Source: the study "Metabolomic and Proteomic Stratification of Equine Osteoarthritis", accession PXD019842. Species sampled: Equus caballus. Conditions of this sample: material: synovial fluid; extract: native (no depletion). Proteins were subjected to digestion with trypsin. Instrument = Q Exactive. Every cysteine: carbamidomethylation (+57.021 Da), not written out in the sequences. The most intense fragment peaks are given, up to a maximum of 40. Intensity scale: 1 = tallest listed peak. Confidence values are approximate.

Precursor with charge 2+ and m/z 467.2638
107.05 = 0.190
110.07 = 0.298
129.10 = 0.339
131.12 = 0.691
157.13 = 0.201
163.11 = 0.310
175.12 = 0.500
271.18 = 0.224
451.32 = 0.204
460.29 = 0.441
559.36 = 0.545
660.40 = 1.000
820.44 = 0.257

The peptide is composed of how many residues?
Peptide length = 8 residues.

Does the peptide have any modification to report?
No, none to report.

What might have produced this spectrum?
LCTVATLR
Chance of being right: 99%
Not ruled out: n/a

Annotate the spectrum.
y1 = 175.12; y2-NH3 = 271.18; y4 = 460.29; y5 = 559.36; y6 = 660.40; y7 = 820.44

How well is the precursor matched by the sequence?
The calculated m/z is 467.2629, so the error is +1.8 ppm.

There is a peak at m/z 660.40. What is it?
What appears at m/z 660.40 is y6, namely the last 6 residues (TVATLR), charge 1+.

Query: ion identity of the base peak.
The ion at m/z 660.40 is y6, corresponding to the last 6 residues (TVATLR), charge 1+.